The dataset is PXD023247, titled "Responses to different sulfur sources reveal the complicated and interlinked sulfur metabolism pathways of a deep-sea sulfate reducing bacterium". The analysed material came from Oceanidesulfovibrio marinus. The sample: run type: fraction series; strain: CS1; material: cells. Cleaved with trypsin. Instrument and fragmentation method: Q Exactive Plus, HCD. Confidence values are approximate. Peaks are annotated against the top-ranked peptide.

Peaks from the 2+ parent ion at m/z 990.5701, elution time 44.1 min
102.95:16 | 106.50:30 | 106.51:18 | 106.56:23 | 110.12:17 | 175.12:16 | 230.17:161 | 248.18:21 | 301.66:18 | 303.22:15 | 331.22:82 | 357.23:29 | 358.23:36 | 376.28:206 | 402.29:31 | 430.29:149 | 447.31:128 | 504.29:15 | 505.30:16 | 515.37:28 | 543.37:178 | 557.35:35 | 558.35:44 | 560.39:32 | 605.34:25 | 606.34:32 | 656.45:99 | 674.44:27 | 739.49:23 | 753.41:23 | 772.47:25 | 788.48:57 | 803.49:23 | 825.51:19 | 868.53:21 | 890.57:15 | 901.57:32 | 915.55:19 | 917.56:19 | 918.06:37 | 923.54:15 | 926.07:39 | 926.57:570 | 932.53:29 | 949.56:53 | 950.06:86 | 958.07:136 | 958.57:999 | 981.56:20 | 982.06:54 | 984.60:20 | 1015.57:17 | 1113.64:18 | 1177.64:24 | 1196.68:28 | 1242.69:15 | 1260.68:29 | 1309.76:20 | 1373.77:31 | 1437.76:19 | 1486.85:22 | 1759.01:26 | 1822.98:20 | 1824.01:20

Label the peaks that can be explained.
230.17 is cleaved tag; 303.22 is a1+; 331.22 is b1+; 376.28 is y1+; 402.29 is a2+; 430.29 is b2+; 447.31 is y2+; 515.37 is a3+; 543.37 is b3+; 560.39 is y3+; 656.45 is b4+; 674.44 is y4+; 739.49 is b5-CH4SO+; 788.48 is y5+; 803.49 is b5+; 868.53 is b6-CH4SO+; 901.57 is y6+; 932.53 is b6+; 958.57 is p-CH4SO++; 981.56 is p-H2O++; 984.60 is y7-CH4SO+; 1015.57 is b7-CH4SO+; 1113.64 is y8-CH4SO+; 1177.64 is y8+; 1242.69 is b9-CH4SO+; 1260.68 is y9-CH4SO+; 1373.77 is y10-CH4SO+; 1437.76 is y10+; 1486.85 is y11-CH4SO+

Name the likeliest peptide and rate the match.
(tmt)-TVILM(ox)EM(ox)INNIAK(tmt)
Confidence: 0.99

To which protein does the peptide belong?
ATP synthase subunit beta (atpD, A0A6P1ZNR4), residues 163 to 175.

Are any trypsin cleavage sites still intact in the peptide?
No missed sites.

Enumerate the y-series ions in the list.
y1, y2, y3, y4, y5, y6, y8 and y10.

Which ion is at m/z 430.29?
That's b2+ at m/z 430.29, in other words the first 2 residues (TV), charge 1+.